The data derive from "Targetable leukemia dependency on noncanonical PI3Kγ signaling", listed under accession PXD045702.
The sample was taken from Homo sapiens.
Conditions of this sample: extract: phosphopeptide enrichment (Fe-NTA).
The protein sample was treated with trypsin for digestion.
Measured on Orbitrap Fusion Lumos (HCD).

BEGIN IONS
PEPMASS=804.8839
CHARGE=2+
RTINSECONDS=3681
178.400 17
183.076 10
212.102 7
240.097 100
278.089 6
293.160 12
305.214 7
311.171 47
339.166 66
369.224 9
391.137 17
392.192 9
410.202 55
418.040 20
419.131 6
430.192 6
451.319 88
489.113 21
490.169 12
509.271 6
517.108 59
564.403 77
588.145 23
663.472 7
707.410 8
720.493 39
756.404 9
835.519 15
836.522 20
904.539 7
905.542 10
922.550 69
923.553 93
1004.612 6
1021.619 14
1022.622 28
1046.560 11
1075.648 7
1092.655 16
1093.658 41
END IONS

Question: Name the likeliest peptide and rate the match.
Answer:
  [Acetyl]-AS[Phospho]GVAVS[Phospho]DGVIK[TMTpro] | confident, 99%

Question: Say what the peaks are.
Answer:
| m/z | ion |
|---|---|
| 183.076 | b2-98 |
| 240.097 | b3-98 |
| 305.214 | cleaved tag |
| 339.166 | b4-98 |
| 410.202 | b5-98 |
| 419.131 | b4-18 |
| 451.319 | y1 |
| 490.169 | b5-18 |
| 509.271 | b6-98 |
| 564.403 | y2 |
| 663.472 | y3 |
| 720.493 | y4 |
| 835.519 | y5 |
| 904.539 | y6-98 |

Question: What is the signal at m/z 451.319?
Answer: m/z 451.319 is identified as y1, representing the last residue (K), charge 1+.

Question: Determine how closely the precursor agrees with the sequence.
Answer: The calculated m/z equals 804.8840; accordingly, the error equals -0.1 ppm.

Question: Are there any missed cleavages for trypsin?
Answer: Count: 0.